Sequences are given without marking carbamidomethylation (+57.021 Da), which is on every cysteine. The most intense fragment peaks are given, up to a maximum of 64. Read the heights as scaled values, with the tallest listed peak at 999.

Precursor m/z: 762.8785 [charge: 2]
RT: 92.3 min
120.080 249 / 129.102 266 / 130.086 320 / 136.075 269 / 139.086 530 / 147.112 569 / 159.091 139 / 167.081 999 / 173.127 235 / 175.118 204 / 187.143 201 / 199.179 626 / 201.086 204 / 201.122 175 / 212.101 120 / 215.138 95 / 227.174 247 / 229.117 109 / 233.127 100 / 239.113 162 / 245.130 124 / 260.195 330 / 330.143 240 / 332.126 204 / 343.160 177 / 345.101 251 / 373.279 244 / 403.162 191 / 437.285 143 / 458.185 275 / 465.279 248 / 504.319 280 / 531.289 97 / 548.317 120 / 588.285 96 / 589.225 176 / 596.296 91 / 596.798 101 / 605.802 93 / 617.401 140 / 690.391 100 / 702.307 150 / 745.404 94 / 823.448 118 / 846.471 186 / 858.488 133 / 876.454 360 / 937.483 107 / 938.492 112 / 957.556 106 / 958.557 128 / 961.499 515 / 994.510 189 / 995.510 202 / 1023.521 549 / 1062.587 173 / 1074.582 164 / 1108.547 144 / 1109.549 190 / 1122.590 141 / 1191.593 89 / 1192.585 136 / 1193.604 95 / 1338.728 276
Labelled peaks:
175.118 y1+ +R
548.317 y4+ +PYL
690.391 y6+ +AA
876.454 y8+ +GE
1023.521 y9+ +F
1122.590 y10+ +V
201.086 b2+ +AE
332.126 b3+ +M
403.162 b4+ +A
531.289 y4-NH3+
120.080 F immonium
136.075 Y immonium
Potential peptides:
* AEMAVFGEAAPYLR (confident)
Chemical formula: C69H105N17O20S
Share of listed intensity explained: 19%
Neutral mass: 1523.742 Da
Termini: one end was not made by the enzyme
Order not shown by the fragments: A1-E2, G7-E8, P11-L13

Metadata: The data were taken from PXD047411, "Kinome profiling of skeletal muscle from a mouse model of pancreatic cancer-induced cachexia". The biological source of the sample is Mus musculus. The study examines how pancreatic cancer-induced cachexia changes the active kinome of skeletal muscle. Mice received orthotopic pancreatic cancer cells or a sham surgery. Quadriceps muscle was collected when tumour-bearing mice showed cachexia and was profiled by kinase inhibitor bead enrichment and LC-MS/MS. The sample: strain: C57BL/6J; material: quadriceps muscle; extract: multiplexed kinase inhibitor bead enrichment. Proteins were subjected to digestion with trypsin. Run on Q Exactive HF, fragmented with HCD.